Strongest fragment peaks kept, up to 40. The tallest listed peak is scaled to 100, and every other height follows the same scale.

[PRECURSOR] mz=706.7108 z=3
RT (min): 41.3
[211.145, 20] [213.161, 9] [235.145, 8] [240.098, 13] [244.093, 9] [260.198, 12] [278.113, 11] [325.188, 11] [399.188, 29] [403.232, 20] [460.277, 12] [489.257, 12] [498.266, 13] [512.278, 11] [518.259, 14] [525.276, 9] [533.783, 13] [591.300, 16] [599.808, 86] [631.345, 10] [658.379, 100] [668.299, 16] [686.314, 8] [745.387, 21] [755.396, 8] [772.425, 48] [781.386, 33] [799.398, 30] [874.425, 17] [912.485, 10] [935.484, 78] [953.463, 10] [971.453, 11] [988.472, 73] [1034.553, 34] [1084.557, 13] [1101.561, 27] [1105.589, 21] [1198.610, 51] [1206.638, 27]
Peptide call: EQGKNELITAVYNPTAEIK - 99%
Formula: C93H152N24O32
Precursor mass error: +4.8 ppm
Matched intensity: 55%
Cleavages seen: 10 of 18
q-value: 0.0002
Species: Galleria mellonella
Residues the ladder does not order: E1-E6, P14-T15, A16-E17, I18-K19
What each peak is: {"y6": 658.379, "y8": 935.484, "y7": 772.425, "y9": 1034.553, "b7-H2O": 781.386, "b7": 799.398, "internal-PTAE": 399.188, "y11": 1206.638, "y10": 1105.589, "b6-H2O": 668.299, "b2-H2O": 240.098, "b9-H2O++": 498.266, "b10-H2O++": 533.783, "b10": 1084.557, "y2": 260.198, "y4": 460.277, "internal-YN": 278.113, "b8": 912.485, "internal-NE": 244.093, "b6": 686.314, "y7-NH3": 755.396}

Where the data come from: The analysed material came from Galleria mellonella. Sample conditions: material: saliva; time: larva; medium: beeswax. Protein cleavage by trypsin. The mass spectrometer used for acquisition was Q Exactive HF.